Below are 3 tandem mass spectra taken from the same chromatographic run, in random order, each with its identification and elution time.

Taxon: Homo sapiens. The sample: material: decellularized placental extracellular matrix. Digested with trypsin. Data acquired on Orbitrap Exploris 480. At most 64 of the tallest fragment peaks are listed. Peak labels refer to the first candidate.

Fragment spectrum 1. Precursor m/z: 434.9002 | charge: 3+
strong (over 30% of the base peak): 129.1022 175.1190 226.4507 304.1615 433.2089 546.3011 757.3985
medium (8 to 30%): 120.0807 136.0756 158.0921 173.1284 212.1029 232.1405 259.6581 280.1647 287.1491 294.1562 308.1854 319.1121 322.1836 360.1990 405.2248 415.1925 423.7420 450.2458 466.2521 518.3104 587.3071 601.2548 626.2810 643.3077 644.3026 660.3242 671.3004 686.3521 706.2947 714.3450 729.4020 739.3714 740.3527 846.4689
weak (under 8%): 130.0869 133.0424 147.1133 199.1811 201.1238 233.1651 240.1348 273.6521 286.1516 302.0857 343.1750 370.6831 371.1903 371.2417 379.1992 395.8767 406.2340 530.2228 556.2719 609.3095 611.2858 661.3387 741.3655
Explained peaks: F immonium (120.0807) | y_1-NH3 (158.0921) | y_1 (175.1190) | internal-PN (212.1029) | b_4²⁺ (273.6521) | y_2-H2O (286.1516) | b_2-NH3 (287.1491) | y_2 (304.1615) | b_5²⁺ (322.1836) | b_6-NH3²⁺ (370.6831) | b_6²⁺ (379.1992) | a_3 (405.2248) | y_3-H2O (415.1925) | y_3 (433.2089) | a_4 (518.3104) | b_4 (546.3011) | b_9-NH3²⁺ (556.2719) | y_5-NH3 (643.3077) | y_5 (660.3242) | a_6 (729.4020) | y_6-H2O (739.3714) | y_6-NH3 (740.3527) | b_6 (757.3985)
Putative peptide: FRELPNIEER
Match probability: 0.99
Runners-up: none found
Retention time: 93.4 min

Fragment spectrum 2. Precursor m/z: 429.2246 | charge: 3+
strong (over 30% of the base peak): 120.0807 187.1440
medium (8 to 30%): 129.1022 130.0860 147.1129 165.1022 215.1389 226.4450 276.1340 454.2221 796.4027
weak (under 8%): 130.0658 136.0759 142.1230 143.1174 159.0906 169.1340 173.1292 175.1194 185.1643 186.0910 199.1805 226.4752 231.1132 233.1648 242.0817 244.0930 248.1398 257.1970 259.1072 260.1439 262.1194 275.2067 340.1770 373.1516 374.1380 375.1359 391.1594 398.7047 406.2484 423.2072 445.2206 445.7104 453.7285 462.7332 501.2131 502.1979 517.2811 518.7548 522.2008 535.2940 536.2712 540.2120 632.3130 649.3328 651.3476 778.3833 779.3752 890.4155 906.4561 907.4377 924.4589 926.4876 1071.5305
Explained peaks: F immonium (120.0807) | y_1-H2O (129.1022) | y_1-NH3 (130.0860) | y_1 (147.1129) | a_2 (187.1440) | b_2 (215.1389) | internal-NE (244.0930) | internal-FQ-CO (248.1398) | y_2-H2O (257.1970) | internal-MK (260.1439) | internal-FN (262.1194) | y_2 (275.2067) | internal-FQ (276.1340) | internal-FNE-H2O (373.1516) | internal-NEM (375.1359) | internal-FNE (391.1594) | y_6²⁺ (398.7047) | y_3 (406.2484) | y_7-H2O²⁺ (453.7285) | y_7-NH3²⁺ (454.2221) | y_7²⁺ (462.7332) | y_4-H2O (517.2811) | internal-FNEM (522.2008) | y_4 (535.2940) | y_8²⁺ (536.2712) | y_5-NH3 (632.3130) | y_5 (649.3328) | y_6-NH3 (779.3752) | y_6 (796.4027) | y_7-H2O (906.4561) | y_7-NH3 (907.4377) | y_7 (924.4589) | y_8 (1071.5305)
Putative peptide: TLFQFNEMKK
Match probability: 0.99
Runners-up: none found
Retention time: 99.3 min

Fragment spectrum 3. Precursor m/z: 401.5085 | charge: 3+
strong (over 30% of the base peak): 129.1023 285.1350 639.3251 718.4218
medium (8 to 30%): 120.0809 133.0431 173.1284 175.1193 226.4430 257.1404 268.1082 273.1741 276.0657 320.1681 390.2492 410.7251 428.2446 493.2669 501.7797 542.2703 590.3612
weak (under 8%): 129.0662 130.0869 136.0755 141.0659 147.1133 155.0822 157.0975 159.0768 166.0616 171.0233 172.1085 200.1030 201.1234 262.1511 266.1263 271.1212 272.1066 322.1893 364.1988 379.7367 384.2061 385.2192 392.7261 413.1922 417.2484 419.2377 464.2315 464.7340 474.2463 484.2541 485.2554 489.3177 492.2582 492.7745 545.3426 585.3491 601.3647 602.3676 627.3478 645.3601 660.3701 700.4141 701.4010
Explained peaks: F immonium (120.0809) | a_1 (133.0431) | Y immonium (136.0755) | b_2 (276.0657) | y_5²⁺ (320.1681) | y_2 (322.1893) | y_7²⁺ (464.2315) | internal-PGYR (474.2463) | y_3 (485.2554) | y_4 (542.2703) | y_5 (639.3251)
Putative peptide: C[Carbamidomethyl]DC[Carbamidomethyl]KPGYRF
Match probability: 0.99
Runners-up: none found
Retention time: 87.7 min